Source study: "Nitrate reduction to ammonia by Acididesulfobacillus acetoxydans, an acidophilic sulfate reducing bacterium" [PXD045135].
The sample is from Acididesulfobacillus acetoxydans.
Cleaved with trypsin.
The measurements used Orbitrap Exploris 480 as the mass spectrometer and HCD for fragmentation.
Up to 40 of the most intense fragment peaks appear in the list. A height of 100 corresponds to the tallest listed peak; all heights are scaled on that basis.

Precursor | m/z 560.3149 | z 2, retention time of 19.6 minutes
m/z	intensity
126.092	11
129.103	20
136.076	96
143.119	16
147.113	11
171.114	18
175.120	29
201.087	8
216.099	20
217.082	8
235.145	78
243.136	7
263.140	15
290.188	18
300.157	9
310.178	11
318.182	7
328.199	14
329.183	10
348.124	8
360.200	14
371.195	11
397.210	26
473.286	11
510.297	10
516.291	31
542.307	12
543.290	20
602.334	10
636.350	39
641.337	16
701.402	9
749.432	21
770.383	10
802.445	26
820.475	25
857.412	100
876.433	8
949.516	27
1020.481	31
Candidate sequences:
1. VAEAIYLGQR: 99%
Modifications: none
Chemical formula: C50H82N14O15
Monoisotopic mass: 1118.6084 Da
Bond coverage: 7 of 9
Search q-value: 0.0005
Observed mass: 1118.615 Da
Order taken from the database: V1-A2, G8-Q9
Marked peaks: {"136.076": "Y immonium", "143.119": "a2+", "171.114": "b2+", "175.120": "y1+", "300.157": "b3+", "360.200": "y3+", "371.195": "b4+", "473.286": "y4+", "636.350": "y5+", "749.432": "y6+", "820.475": "y7+", "949.516": "y8+"}